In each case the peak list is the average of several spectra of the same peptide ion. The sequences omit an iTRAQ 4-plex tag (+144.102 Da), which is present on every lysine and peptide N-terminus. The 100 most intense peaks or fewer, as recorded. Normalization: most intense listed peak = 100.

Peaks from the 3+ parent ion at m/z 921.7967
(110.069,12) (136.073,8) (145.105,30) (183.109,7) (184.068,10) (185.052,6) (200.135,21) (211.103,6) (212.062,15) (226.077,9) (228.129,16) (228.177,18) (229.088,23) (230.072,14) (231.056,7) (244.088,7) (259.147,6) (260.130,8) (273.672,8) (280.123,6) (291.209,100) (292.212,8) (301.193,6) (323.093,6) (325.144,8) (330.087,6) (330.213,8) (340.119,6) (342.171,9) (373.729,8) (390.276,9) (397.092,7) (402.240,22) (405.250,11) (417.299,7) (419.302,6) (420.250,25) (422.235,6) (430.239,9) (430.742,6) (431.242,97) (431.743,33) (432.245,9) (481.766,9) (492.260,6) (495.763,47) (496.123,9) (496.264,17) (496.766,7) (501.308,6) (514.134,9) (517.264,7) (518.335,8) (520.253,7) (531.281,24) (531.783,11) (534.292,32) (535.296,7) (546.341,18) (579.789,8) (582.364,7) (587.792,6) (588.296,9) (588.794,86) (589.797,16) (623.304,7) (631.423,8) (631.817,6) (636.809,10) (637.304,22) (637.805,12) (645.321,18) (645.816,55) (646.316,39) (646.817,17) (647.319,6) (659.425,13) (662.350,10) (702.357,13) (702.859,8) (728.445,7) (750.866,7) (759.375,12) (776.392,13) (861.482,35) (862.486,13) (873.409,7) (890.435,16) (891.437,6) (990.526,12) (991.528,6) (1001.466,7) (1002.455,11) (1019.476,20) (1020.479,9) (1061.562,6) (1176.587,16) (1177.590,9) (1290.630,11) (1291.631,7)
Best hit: KELSDEADNLNNIENNQNEK
Assignment confidence: very high
Intensity explained: 80%; Bonds covered: 18 of 19
Annotation:
* 145.105 = cleaved tag
* 200.135 = int(NL-CO)
* 226.077 = int(EN-H2O)
* 228.129 = int(NL)
* 229.088 = int(NN)
* 230.072 = int(DN)
* 244.088 = int(EN)
* 273.672 = b2++
* 291.209 = y1
* 292.212 = y1 M+1
* 330.213 = b3++
* 342.171 = int(NLN)
* 373.729 = b4++
* 402.240 = y2-H2O
* 417.299 = b1
* 420.250 = y2
* 422.235 = b5-H2O++
* 431.242 = b5++
* 431.743 = b5++ M+1
* 432.245 = b5++ M+2
* 495.763 = b6++
* 496.264 = b6++ M+1
* 496.766 = b6++ M+2
* 517.264 = y3-NH3
* 531.281 = b7++
* 531.783 = b7++ M+1
* 534.292 = y3
* 535.296 = y3 M+1
* 546.341 = b2
* 579.789 = b8-H2O++
* 588.794 = b8++
* 631.423 = a3
* 636.809 = b9-H2O++
* 637.304 = b9-NH3++
* 637.805 = b9-NH3++ M+1
* 645.321 = y4-NH3
* 645.816 = b9++
* 646.316 = b9++ M+1
* 646.817 = b9++ M+2
* 647.319 = b9++ M+3
* 659.425 = b3
* 662.350 = y4
* 702.357 = b10++
* 702.859 = b10++ M+1
* 728.445 = b4-H2O
* 750.866 = b11-NH3++
* 759.375 = b11++
* 776.392 = y5
* 861.482 = b5
* 862.486 = b5 M+1
* 873.409 = y6-NH3
* 890.435 = y6
* 891.437 = y6 M+1
* 990.526 = b6
* 991.528 = b6 M+1
* 1001.466 = y7-H2O
* 1002.455 = y7-NH3
* 1019.476 = y7
* 1020.479 = y7 M+1
* 1061.562 = b7
* 1176.587 = b8
* 1177.590 = b8 M+1
* 1290.630 = b9
* 1291.631 = b9 M+1

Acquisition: Organism(s): Plasmodium falciparum. The peptide ions were fragmented by HCD.